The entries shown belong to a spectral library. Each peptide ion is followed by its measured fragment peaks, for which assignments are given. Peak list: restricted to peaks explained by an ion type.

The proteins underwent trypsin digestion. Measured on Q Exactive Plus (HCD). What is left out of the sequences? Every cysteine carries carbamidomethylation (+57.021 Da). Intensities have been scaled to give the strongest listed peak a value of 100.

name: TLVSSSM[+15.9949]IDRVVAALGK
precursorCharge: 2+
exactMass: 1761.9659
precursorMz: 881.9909
masses: [129.1017, 130.0858, 143.1171, 147.1120, 157.1331, 171.1116, 185.1272, 185.1636, 186.1225, 187.1071, 187.1430, 197.1273, 204.1332, 213.1580, 215.1378, 242.1481, 314.2058, 317.2164, 388.2537, 459.2904, 553.7758, 603.3123, 688.3640, 725.3873, 742.9189, 774.9221, 813.5300, 849.9863, 1106.5446, 1205.6074, 1240.6847, 1275.6989, 1276.6963, 1304.6781, 1311.7228, 1375.7074, 1382.7604, 1385.7749, 1446.7507, 1449.7629, 1495.8386, 1531.8384, 1559.8412]
heights: [62.3, 18.9, 11.9, 36.7, 6.7, 11.4, 7.8, 9.0, 14.6, 13.4, 49.1, 8.0, 62.1, 7.2, 64.4, 8.5, 13.6, 37.0, 21.0, 25.0, 11.3, 13.6, 8.9, 12.3, 12.9, 11.1, 11.0, 100.0, 8.1, 10.3, 10.9, 6.8, 8.3, 13.6, 9.5, 12.6, 12.7, 15.2, 24.4, 14.9, 12.3, 7.4, 15.2]
annotation: ["y1-H2O", "y1-NH3", "int(VA-CO)", "y1", "int(AL-CO)", "int(VA)", "int(AL)", "int(LV-CO)", "y2-H2O", "y2-NH3", "a2", "b2-H2O", "y2", "int(LV)", "b2", "int(VAA)", "b3", "y3", "y4", "y5", "b10^2", "b11^2", "b13^2", "y14^2", "y15-CH4SO^2", "y15^2", "y8", "precursor-CH4SO^2", "b10", "b11", "b12-CH4SO", "y12", "y12 isotope", "b12", "b13-CH4SO", "b13", "b14-CH4SO", "y14-CH4SO", "b14", "y14", "b15-CH4SO", "a15", "b15"]
Certainty: secure, 99%

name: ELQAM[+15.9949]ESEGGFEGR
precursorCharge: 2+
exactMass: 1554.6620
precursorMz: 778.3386
masses: [120.0801, 175.1180, 200.1014, 215.1376, 219.0782, 225.1220, 232.1388, 242.1481, 243.1342, 277.0838, 330.1099, 348.1200, 353.1796, 361.1806, 371.1910, 424.2158, 565.2698, 622.2895, 751.3316, 838.3610, 949.3900, 967.4066, 1050.4418, 1114.4388, 1121.4818, 1185.4816]
heights: [10.6, 15.6, 10.1, 47.9, 14.1, 22.9, 45.9, 13.8, 6.1, 21.0, 18.9, 9.0, 73.0, 16.4, 17.6, 35.7, 23.2, 73.4, 33.9, 94.4, 16.2, 100.0, 63.5, 36.1, 72.0, 54.2]
annotation: ["immonium F", "y1", "int(QA)", "a2", "int(AM[+15.9949])", "b2-H2O", "y2", "int(LQ)", "b2", "int(M[+15.9949]E)", "int(AM[+15.9949]E-H2O)", "int(AM[+15.9949]E)", "b3-H2O", "y3", "b3", "b4-H2O", "y5", "y6", "y7", "y8", "y9-H2O", "y9", "y10-CH4SO", "y10", "y11-CH4SO", "y11"]
Certainty: secure, 99%

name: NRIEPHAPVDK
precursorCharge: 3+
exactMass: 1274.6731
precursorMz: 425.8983
masses: [102.0554, 110.0714, 112.0869, 129.1021, 130.0861, 141.1019, 147.1125, 169.0968, 169.1329, 197.1282, 207.1242, 209.1040, 235.1188, 244.1294, 254.1245, 262.1389, 271.1520, 306.1558, 312.1545, 333.6823, 374.1975, 383.1937, 384.2346, 409.7158, 458.2598, 485.2838, 496.2558, 511.2836, 513.2768, 529.2971, 565.2890, 610.3298, 666.3555, 719.3890, 747.3952, 790.4256, 818.4263]
heights: [11.9, 75.6, 10.9, 100.0, 61.8, 6.9, 50.2, 9.1, 21.1, 10.7, 13.0, 4.8, 20.5, 7.5, 6.2, 40.9, 11.0, 5.5, 25.7, 9.0, 63.8, 10.6, 6.9, 21.7, 36.4, 17.8, 5.5, 5.0, 70.7, 26.6, 9.3, 38.7, 8.0, 5.3, 13.7, 11.8, 14.6]
annotation: ["immonium E", "immonium H", "immonium R-NH3", "y1-H2O", "y1-NH3", "int(AP-CO)", "y1", "int(AP)", "int(PV-CO)", "int(PV)", "int(PH-CO)", "int(HA)", "int(PH)", "y2-H2O", "b2-NH3", "y2", "b2", "int(PHA)", "int(PVD)", "y6^2", "b6^2", "int(APVD)", "b3", "b7^2", "y4", "a4", "b4-NH3", "y5-H2O", "b4", "y5", "b10^2", "b5", "y6", "a6", "b6", "a7", "b7"]
Certainty: secure, 99%

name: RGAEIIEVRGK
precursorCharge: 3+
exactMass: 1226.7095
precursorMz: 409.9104
masses: [86.0969, 101.0713, 102.0553, 112.0870, 129.0656, 129.1023, 130.0864, 147.1127, 186.1232, 215.1394, 230.1549, 243.1345, 285.1665, 351.2167, 386.2143, 414.2089, 459.3034, 499.2980, 527.2935, 570.3336, 571.3193, 588.3459, 640.3801, 701.4300]
heights: [100.0, 3.9, 11.5, 2.7, 2.8, 32.3, 6.3, 9.3, 6.5, 2.6, 3.0, 2.5, 6.8, 2.4, 6.3, 55.0, 19.4, 11.2, 35.4, 6.3, 5.1, 39.6, 4.2, 15.4]
annotation: ["immonium L/I", "int(GA-CO)", "immonium E", "immonium R-NH3", "int(GA)", "y1-H2O", "y1-NH3", "y1", "y2-H2O", "int(EI-CO)", "y4^2", "int(EI)", "b3", "y6^2", "a4", "b4", "y4", "a5", "b5", "y5-H2O", "y5-NH3", "y5", "b6", "y6"]
Certainty: secure, 99%

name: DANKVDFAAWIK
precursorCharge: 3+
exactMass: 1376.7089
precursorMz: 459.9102
masses: [120.0804, 129.1017, 130.0857, 147.1121, 159.0757, 159.0908, 187.0704, 242.1849, 243.1455, 258.1219, 260.1954, 329.1579, 342.2137, 405.1754, 446.2745, 457.2400, 510.2633, 517.3107, 528.2766, 588.3491, 643.3008, 735.4105, 790.3657, 850.4399, 949.5151]
heights: [100.0, 56.7, 20.7, 36.4, 54.0, 29.6, 16.3, 5.1, 6.9, 23.4, 24.9, 11.7, 4.7, 6.7, 16.3, 6.1, 5.1, 28.8, 6.4, 21.0, 19.4, 6.8, 5.3, 10.6, 7.3]
annotation: ["immonium F", "y1-H2O", "y1-NH3", "y1", "a2", "immonium W", "b2", "y2-H2O", "int(NK)", "int(AW)", "y2", "int(AAW)", "int(NKV)", "int(DFAA)", "y3", "int(NKVD)", "b5-H2O", "y4", "b5", "y5", "b6", "y6", "b7", "y7", "y8"]
Certainty: secure, 99%